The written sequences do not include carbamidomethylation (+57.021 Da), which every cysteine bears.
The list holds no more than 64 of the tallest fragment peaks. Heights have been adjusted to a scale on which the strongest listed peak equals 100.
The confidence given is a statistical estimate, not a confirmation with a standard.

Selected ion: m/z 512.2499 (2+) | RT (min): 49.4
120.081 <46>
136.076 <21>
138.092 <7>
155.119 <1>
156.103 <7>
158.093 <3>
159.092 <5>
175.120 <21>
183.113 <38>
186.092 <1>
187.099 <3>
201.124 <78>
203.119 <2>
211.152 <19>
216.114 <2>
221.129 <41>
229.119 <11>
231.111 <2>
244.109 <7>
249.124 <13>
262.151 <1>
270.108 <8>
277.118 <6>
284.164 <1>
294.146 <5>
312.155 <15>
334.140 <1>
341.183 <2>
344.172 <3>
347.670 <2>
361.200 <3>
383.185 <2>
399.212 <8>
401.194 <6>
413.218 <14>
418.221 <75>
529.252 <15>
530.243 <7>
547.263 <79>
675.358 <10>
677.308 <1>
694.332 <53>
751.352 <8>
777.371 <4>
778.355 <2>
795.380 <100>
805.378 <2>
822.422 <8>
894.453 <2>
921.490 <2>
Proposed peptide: EVTFEGWR, high
Modifications: none | Mass error: +3.0 ppm | Cleavages seen: 7 of 7 | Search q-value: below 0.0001 | Taxon: Brucella abortus | Order taken from the database: none
Peak identities:
immonium F: 120.081
y1-NH3: 158.093
immonium W: 159.092
y1: 175.120
a2: 201.124
int GW-CO: 216.114
int TF-CO: 221.129
b2: 229.119
int GW: 244.109
int TF: 249.124
int FE: 277.118
b3-H2O: 312.155
int FEG: 334.140
y2-NH3: 344.172
y5^2: 347.670
y2: 361.200
y3-NH3: 401.194
y3: 418.221
y4-H2O: 529.252
y4: 547.263
y5-NH3: 677.308
y5: 694.332
y6-H2O: 777.371
y6-NH3: 778.355
y6: 795.380
y7: 894.453

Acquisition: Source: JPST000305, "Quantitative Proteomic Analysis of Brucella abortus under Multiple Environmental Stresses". The sample is from Brucella abortus. Sample conditions: strain: 104-M; material: cells. Proteins were subjected to digestion with trypsin. The measurements were made on Q Exactive.